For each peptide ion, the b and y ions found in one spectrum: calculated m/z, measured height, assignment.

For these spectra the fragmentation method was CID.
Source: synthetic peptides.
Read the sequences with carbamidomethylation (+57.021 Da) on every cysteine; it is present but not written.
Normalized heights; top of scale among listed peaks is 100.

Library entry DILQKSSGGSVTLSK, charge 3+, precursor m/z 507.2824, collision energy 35
1) 229.12 [10] <b2>
2) 342.20 [2] <b3>
3) 343.20 [1] <b6 2+>
4) 374.71 [1] <y8 2+>
5) 415.22 [1] <b8 2+>
6) 418.23 [2] <y9 2+>
7) 443.74 [1] <b9 2+>
8) 448.28 [3] <y4>
9) 470.26 [2] <b4>
10) 487.25 [4] <b10 2+>
11) 525.79 [5] <y11 2+>
12) 536.79 [2] <b11 2+>
13) 547.34 [2] <y5>
14) 587.31 [1] <b12 2+>
15) 589.82 [16] <y12 2+>
16) 598.36 [1] <b5>
17) 634.38 [2] <y6>
18) 646.36 [100] <y13 2+>
19) 691.40 [2] <y7>
20) 748.42 [2] <y8>
21) 772.42 [1] <b7>

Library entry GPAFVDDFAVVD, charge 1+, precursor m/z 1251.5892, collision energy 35
1) 472.26 [5] <b5>
2) 587.28 [12] <b6>
3) 702.31 [12] <b7>
4) 849.38 [7] <b8>
5) 879.41 [2] <y8>
6) 920.41 [30] <b9>
7) 1019.48 [100] <b10>
8) 1026.48 [3] <y9>
9) 1118.55 [95] <b11>

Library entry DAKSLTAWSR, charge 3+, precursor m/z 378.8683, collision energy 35
1) 175.12 [2] <y1>
2) 187.07 [9] <b2>
3) 224.62 [40] <y3 2+>
4) 258.14 [4] <b5 2+>
5) 260.14 [46] <y4 2+>
6) 262.15 [36] <y2>
7) 308.67 [42] <b6 2+>
8) 310.66 [10] <y5 2+>
9) 315.17 [5] <b3>
10) 344.19 [32] <b7 2+>
11) 367.20 [19] <y6 2+>
12) 437.23 [21] <b8 2+>
13) 448.23 [100] <y3>
14) 474.77 [23] <y8 2+>
15) 480.74 [3] <b9 2+>
16) 510.29 [13] <y9 2+>
17) 515.28 [16] <b5>
18) 519.27 [43] <y4>
19) 616.33 [23] <b6>
20) 620.32 [2] <y5>
21) 687.37 [24] <b7>

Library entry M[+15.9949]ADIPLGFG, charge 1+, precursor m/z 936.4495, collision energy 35
1) 334.11 [2] <b3>
2) 447.19 [5] <b4>
3) 490.27 [100] <y5>
4) 544.24 [2] <b5>
5) 603.35 [5] <y6>
6) 657.33 [7] <b6>
7) 714.35 [7] <b7>
8) 718.38 [2] <y7>
9) 861.42 [42] <b8>

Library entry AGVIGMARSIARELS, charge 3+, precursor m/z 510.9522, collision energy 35
1) 228.13 [14] <b3>
2) 341.22 [12] <b4>
3) 378.71 [6] <b8 2+>
4) 398.24 [5] <b5>
5) 422.23 [3] <b9 2+>
6) 466.27 [8] <y8 2+>
7) 478.77 [19] <b10 2+>
8) 501.79 [7] <y9 2+>
9) 529.28 [2] <b6>
10) 567.31 [9] <y10 2+>
11) 575.31 [26] <y5>
12) 595.82 [100] <y11 2+>
13) 600.32 [1] <b7>
14) 652.36 [59] <y12 2+>
15) 656.86 [2] <b13 2+>
16) 688.40 [1] <y6>
17) 701.90 [11] <y13 2+>
18) 713.40 [10] <b14 2+>
19) 730.41 [5] <y14 2+>
20) 775.43 [7] <y7>
21) 843.45 [2] <b9>

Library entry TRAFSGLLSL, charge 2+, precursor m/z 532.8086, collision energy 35
1) 219.13 [44] <y2>
2) 258.16 [3] <b2>
3) 332.22 [14] <y3>
4) 367.20 [1] <b7 2+>
5) 423.75 [21] <b8 2+>
6) 445.30 [5] <y4>
7) 467.26 [100] <b9 2+>
8) 476.26 [11] <b4>
9) 502.32 [4] <y5>
10) 563.29 [4] <b5>
11) 589.36 [7] <y6>
12) 620.32 [1] <b6>
13) 733.40 [32] <b7>
14) 807.46 [4] <y8>
15) 846.48 [89] <b8>
16) 933.52 [13] <b9>

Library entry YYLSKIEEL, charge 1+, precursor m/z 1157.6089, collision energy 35
1) 327.13 [2] <b2>
2) 440.22 [8] <b3>
3) 527.25 [11] <b4>
4) 631.37 [12] <y5>
5) 655.34 [17] <b5>
6) 718.40 [19] <y6>
7) 768.43 [72] <b6>
8) 831.48 [11] <y7>
9) 897.47 [54] <b7>
10) 994.55 [2] <y8>
11) 1026.51 [100] <b8>

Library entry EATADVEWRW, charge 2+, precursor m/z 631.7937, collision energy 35
1) 201.09 [3] <b2>
2) 205.10 [25] <y1>
3) 302.13 [8] <b3>
4) 361.20 [50] <y2>
5) 373.17 [3] <b4>
6) 388.20 [1] <y5 2+>
7) 445.71 [3] <y6 2+>
8) 481.23 [4] <y7 2+>
9) 488.20 [7] <b5>
10) 529.75 [41] <b9 2+>
11) 531.75 [29] <y8 2+>
12) 547.28 [69] <y3>
13) 567.27 [6] <y9 2+>
14) 587.27 [25] <b6>
15) 676.32 [100] <y4>
16) 716.31 [15] <b7>
17) 775.39 [37] <y5>
18) 890.42 [44] <y6>
19) 902.39 [10] <b8>
20) 961.45 [18] <y7>
21) 1058.49 [55] <b9>
22) 1062.50 [11] <y8>

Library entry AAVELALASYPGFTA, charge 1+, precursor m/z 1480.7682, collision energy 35
1) 492.25 [8] <y5>
2) 555.31 [17] <b6>
3) 655.31 [25] <y6>
4) 668.40 [38] <b7>
5) 739.43 [100] <b8>
6) 742.34 [8] <y7>
7) 813.38 [12] <y8>
8) 826.47 [29] <b9>
9) 926.46 [17] <y9>
10) 989.53 [79] <b10>
11) 1086.58 [4] <b11>
12) 1110.58 [4] <y11>
13) 1290.67 [58] <b13>
14) 1391.72 [58] <b14>
15) 1409.73 [12] <y14>

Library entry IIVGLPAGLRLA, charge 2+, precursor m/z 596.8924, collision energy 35
1) 227.18 [6] <b2>
2) 326.24 [3] <b3>
3) 349.22 [4] <y7 2+>
4) 359.24 [4] <y3>
5) 383.27 [13] <b4>
6) 472.32 [1] <y4>
7) 483.81 [23] <y10 2+>
8) 495.83 [5] <b10 2+>
9) 496.35 [46] <b5>
10) 529.35 [6] <y5>
11) 540.35 [3] <y11 2+>
12) 552.37 [7] <b11 2+>
13) 664.44 [2] <b7>
14) 697.44 [100] <y7>
15) 721.46 [1] <b8>
16) 810.52 [4] <y8>
17) 834.54 [4] <b9>
18) 867.54 [17] <y9>
19) 966.61 [19] <y10>
20) 990.65 [3] <b10>

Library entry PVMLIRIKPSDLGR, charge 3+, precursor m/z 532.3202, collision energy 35
1) 175.12 [2] <y1>
2) 197.13 [8] <b2>
3) 322.67 [8] <y6 2+>
4) 328.17 [4] <b3>
5) 345.22 [17] <y3>
6) 355.72 [2] <b6 2+>
7) 386.72 [2] <y7 2+>
8) 441.25 [4] <b4>
9) 443.26 [3] <y8 2+>
10) 460.25 [2] <y4>
11) 476.31 [15] <b8 2+>
12) 521.31 [3] <y9 2+>
13) 547.28 [3] <y5>
14) 577.85 [8] <y10 2+>
15) 625.87 [12] <b11 2+>
16) 634.40 [17] <y11 2+>
17) 644.34 [31] <y6>
18) 699.92 [100] <y12 2+>
19) 710.44 [2] <b6>
20) 749.45 [17] <y13 2+>
21) 823.52 [19] <b7>
22) 951.62 [6] <b8>

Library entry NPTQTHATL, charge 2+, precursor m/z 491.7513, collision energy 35
1) 212.10 [12] <b2>
2) 233.15 [19] <y2>
3) 304.19 [9] <y3>
4) 313.15 [3] <b3>
5) 375.68 [12] <b7 2+>
6) 386.20 [44] <y7 2+>
7) 426.20 [100] <b8 2+>
8) 434.73 [91] <y8 2+>
9) 441.21 [12] <b4>
10) 542.26 [28] <b5>
11) 670.35 [25] <y6>
12) 679.32 [12] <b6>
13) 750.35 [28] <b7>
14) 771.40 [28] <y7>
15) 851.40 [19] <b8>